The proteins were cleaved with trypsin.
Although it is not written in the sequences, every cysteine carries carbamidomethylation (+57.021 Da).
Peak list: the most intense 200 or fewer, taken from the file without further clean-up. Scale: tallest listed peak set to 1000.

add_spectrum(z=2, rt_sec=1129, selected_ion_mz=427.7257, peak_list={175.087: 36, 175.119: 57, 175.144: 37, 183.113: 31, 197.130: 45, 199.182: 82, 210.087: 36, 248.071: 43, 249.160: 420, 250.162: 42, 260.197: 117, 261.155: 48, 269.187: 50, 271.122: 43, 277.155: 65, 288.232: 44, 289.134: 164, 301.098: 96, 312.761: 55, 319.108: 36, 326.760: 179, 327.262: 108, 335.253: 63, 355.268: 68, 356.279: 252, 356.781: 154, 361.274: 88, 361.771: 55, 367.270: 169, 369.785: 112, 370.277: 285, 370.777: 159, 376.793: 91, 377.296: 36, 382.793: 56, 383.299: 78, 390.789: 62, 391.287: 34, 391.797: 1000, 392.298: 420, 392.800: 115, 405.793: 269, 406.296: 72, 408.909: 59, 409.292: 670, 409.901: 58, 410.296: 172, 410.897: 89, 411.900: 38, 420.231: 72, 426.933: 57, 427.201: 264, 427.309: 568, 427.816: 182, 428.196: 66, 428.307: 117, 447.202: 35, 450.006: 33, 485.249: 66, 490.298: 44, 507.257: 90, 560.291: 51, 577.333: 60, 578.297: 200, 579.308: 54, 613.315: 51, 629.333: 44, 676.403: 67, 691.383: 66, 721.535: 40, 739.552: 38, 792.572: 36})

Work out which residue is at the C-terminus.
L/I, leucine or isoleucine.

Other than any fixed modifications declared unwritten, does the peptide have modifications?
No modifications to list.

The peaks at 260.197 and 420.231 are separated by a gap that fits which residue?
A gap of 160.034 fits cysteine (C) with carbamidomethylation, residue mass 160.031.

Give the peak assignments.
m/z 260.197: y2
m/z 420.231: y3
m/z 507.257: y4
m/z 578.297: y5
m/z 691.383: y6
m/z 277.155: b2
m/z 560.291: y5-H2O
m/z 249.160: a2
m/z 250.162: a2 isotope

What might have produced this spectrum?
YLASCKL
Reliability: 99%
Runners-up: -